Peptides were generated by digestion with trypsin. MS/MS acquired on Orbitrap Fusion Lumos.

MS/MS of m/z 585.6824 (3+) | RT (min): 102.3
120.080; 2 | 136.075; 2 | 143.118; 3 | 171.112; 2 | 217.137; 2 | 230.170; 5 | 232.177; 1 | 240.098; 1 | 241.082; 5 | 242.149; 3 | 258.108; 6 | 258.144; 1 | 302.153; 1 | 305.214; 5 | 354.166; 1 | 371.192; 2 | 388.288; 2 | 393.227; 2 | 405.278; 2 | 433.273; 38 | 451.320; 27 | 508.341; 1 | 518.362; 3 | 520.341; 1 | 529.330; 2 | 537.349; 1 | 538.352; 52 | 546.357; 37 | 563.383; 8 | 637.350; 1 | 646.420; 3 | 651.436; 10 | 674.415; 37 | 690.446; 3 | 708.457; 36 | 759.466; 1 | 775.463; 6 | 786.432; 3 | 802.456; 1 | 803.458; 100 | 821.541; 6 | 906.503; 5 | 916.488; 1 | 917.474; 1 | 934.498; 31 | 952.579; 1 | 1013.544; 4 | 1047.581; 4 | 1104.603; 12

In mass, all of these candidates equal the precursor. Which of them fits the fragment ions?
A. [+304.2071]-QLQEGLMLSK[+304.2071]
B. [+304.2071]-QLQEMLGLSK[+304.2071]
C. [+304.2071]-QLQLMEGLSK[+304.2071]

[+304.2071]-QLQEMLGLSK[+304.2071] (B).

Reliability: 0.99
Peak annotations: 143.12 is int LG-CO; 171.11 is int LG; 240.10 is int QE-H2O; 242.15 is int LQ; 258.11 is int QE; 258.14 is int GLS; 302.15 is int MLG; 305.21 is intact tag; 371.19 is int LQE; 405.28 is a1; 433.27 is b1; 451.32 is y1; 518.36 is a2; 520.34 is y2-H2O; 529.33 is b2-NH3; 538.35 is y2; 546.36 is b2; 646.42 is a3; 651.44 is y3; 674.42 is b3; 690.45 is y4-H2O; 708.46 is y4; 775.46 is a4; 786.43 is b4-NH3; 803.46 is b4; 821.54 is y5; 906.50 is a5; 916.49 is b5-H2O; 917.47 is b5-NH3; 934.50 is b5; 952.58 is y6; 1047.58 is b6; 1104.60 is b7